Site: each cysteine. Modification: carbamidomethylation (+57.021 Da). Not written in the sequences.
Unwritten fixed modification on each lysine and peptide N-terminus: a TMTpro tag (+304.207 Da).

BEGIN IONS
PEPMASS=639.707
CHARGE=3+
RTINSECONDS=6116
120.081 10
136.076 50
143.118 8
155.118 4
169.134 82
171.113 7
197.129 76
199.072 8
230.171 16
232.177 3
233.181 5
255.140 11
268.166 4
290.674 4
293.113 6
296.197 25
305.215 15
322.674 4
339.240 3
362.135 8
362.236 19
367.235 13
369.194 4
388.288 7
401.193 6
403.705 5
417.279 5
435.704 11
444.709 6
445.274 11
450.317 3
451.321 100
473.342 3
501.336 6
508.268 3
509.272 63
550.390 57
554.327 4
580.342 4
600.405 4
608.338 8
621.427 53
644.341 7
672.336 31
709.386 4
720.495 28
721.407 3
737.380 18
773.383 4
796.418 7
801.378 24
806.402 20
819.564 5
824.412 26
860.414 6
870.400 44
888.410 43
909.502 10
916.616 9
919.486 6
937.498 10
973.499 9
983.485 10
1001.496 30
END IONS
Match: GM(+15.99)YESLPVVAVK
Est. probability: 0.99
Competing matches: none found
Modifications: oxidation on M2 | Elemental formula: C75[13C]14H147N15[15N]4O24S | Theoretical neutral mass: 1916.0938 Da | Explained intensity: 82% | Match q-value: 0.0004
Annotation:
ion	m/z
Y immonium	136.076
int(VA-CO)	143.118
int(PV-CO)	169.134
int(VA)	171.113
int(PV)	197.129
int(YE)	293.113
int(PVV)	296.197
intact tag	305.215
b1	362.236
int(PVVA)	367.235
b2-CH4SO	445.274
y1	451.321
b2	509.272
y2	550.390
b3-CH4SO	608.338
y3	621.427
a3	644.341
b3	672.336
y4	720.495
b4-CH4SO	737.380
a4	773.383
b4	801.378
y5	819.564
b5-CH4SO	824.412
a5	860.414
b5-H2O	870.400
b5	888.410
y6	916.616
b6-CH4SO	937.498
a6	973.499
b6-H2O	983.485
b6	1001.496

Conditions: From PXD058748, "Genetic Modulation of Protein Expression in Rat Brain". The sample was taken from Rattus norvegicus. Conditions of this sample: material: whole brain. The proteins were cleaved with trypsin. Acquired on Orbitrap Fusion with HCD.